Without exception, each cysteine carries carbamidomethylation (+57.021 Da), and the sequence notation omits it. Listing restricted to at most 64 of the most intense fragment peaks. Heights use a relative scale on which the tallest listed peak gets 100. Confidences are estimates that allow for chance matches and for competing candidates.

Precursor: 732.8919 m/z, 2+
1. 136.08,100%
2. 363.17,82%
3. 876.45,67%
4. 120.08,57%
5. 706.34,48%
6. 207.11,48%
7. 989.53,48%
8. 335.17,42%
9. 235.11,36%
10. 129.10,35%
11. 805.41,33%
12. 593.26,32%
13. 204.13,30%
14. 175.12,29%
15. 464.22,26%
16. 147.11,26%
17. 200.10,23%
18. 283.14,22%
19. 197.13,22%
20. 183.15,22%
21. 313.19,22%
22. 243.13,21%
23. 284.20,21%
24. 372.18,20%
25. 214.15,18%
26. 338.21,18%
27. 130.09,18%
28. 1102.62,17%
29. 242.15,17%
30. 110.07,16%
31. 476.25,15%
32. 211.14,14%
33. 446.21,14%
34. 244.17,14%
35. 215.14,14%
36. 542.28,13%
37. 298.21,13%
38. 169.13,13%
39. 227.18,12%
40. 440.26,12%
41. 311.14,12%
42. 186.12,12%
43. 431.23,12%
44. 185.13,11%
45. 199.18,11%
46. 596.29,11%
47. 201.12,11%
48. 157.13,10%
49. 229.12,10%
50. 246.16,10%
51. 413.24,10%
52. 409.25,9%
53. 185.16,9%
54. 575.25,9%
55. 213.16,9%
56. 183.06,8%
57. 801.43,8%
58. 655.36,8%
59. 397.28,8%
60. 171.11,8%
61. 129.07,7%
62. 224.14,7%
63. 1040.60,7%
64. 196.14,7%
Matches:
#1 YAQLLAVIEEMGK: 99%
Chemical formula: C66H109N15O20S; Calculated mass: 1463.7694 Da; Precursor mass error: -0.1 ppm; Intensity explained: 72%; Cleavages seen: 11 of 12; Source protein: SFRICE_022211 (SFRICE_022211, A0A2H1WR16); Residues: 64-76; Residues the ladder does not order: Y1-A2
Fragment annotation:
1. 136.08,100% (immonium Y)
2. 363.17,82% (b3)
3. 876.45,67% (y8)
4. 120.08,57% (none)
5. 706.34,48% (y6)
6. 207.11,48% (a2)
7. 989.53,48% (y9)
8. 335.17,42% (y3)
9. 235.11,36% (b2)
10. 129.10,35% (y1-H2O)
11. 805.41,33% (y7)
12. 593.26,32% (y5)
13. 204.13,30% (y2)
14. 175.12,29% (none)
15. 464.22,26% (y4)
16. 147.11,26% (y1)
17. 200.10,23% (int. AQ)
18. 283.14,22% (none)
19. 197.13,22% (none)
20. 183.15,22% (none)
21. 313.19,22% (int. AQL)
22. 243.13,21% (int. IE)
23. 284.20,21% (int. LAV)
24. 372.18,20% (int. IEE)
25. 214.15,18% (int. QL-CO)
26. 338.21,18% (none)
27. 130.09,18% (y1-NH3)
28. 1102.62,17% (y10)
29. 242.15,17% (int. QL)
30. 110.07,16% (none)
31. 476.25,15% (b4)
32. 211.14,14% (none)
33. 446.21,14% (y4-H2O)
34. 244.17,14% (none)
35. 215.14,14% (int. IE-CO)
36. 542.28,13% (none)
37. 298.21,13% (int. LLA)
38. 169.13,13% (none)
39. 227.18,12% (int. LL)
40. 440.26,12% (none)
41. 311.14,12% (none)
42. 186.12,12% (y2-H2O)
43. 431.23,12% (none)
44. 185.13,11% (int. LA)
45. 199.18,11% (int. LL-CO)
46. 596.29,11% (none)
47. 201.12,11% (none)
48. 157.13,10% (int. LA-CO)
49. 229.12,10% (none)
50. 246.16,10% (none)
51. 413.24,10% (int. AVIE)
52. 409.25,9% (none)
53. 185.16,9% (int. VI-CO)
54. 575.25,9% (y5-H2O)
55. 213.16,9% (int. VI)
56. 183.06,8% (none)
57. 801.43,8% (none)
58. 655.36,8% (none)
59. 397.28,8% (int. LLAV)
60. 171.11,8% (int. AV)
61. 129.07,7% (none)
62. 224.14,7% (none)
63. 1040.60,7% (none)
64. 196.14,7% (none)

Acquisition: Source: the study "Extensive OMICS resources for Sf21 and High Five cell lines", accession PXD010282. Species listed for the study: Spodoptera frugiperda and Trichoplusia ni. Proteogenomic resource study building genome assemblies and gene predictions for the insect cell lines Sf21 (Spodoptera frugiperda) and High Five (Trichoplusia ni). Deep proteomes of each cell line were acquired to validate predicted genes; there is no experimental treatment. Recorded for this sample: strain: Sf21; material: cells; extract: tryptic peptides, high pH reversed-phase prefractionated; method: MaxQuant Andromeda peak list, HCD FTMS. Proteins were subjected to digestion with trypsin. Multiply charged fragments may be listed at their singly charged m/z, since the data were charge-deconvoluted.